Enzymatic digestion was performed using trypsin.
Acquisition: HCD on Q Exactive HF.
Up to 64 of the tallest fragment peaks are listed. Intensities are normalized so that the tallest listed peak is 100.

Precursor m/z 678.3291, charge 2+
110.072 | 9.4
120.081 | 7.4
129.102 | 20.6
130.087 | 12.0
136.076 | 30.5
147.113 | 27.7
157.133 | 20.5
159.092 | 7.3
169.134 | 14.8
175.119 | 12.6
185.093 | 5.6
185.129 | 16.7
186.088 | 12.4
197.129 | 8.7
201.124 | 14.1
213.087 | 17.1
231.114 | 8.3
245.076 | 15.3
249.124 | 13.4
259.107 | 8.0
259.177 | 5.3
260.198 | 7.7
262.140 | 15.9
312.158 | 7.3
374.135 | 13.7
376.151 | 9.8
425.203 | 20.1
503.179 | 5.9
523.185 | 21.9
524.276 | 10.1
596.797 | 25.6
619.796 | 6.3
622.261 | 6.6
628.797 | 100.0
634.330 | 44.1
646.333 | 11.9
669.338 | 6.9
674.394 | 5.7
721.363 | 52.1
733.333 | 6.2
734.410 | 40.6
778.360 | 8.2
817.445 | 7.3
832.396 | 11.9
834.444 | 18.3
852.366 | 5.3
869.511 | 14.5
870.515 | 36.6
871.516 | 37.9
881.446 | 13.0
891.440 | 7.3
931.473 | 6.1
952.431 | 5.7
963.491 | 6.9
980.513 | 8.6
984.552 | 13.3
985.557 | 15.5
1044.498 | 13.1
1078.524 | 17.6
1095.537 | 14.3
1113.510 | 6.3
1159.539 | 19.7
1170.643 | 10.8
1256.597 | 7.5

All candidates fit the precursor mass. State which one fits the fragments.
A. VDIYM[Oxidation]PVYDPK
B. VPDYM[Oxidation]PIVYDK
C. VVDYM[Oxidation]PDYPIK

Option B: VPDYM[Oxidation]PIVYDK. Looking at matched b and y ions, we get 3 for A, 15 for B and 4 for C.

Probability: 99%
Fragment assignments: y1-H2O = 129.102, y1-NH3 = 130.087, Y immonium = 136.076, y1 = 147.113, a2 = 169.134, b2 = 197.129, y2 = 262.140, b3 = 312.158, int. PDY = 376.151, y3 = 425.203, int. PDYM[Oxidation] = 523.185, y4 = 524.276, y10-CH4SO++ = 596.797, y10-H2O++ = 619.796, b5 = 622.261, y10++ = 628.797, prec-CH4SO++ = 646.333, prec-H2O++ = 669.338, y6 = 734.410, y7-CH4SO = 817.445, b7 = 832.396, y7 = 881.446, b8 = 931.473, y8-CH4SO = 980.513, y8 = 1044.498, y9-CH4SO = 1095.537, y9 = 1159.539, y10 = 1256.597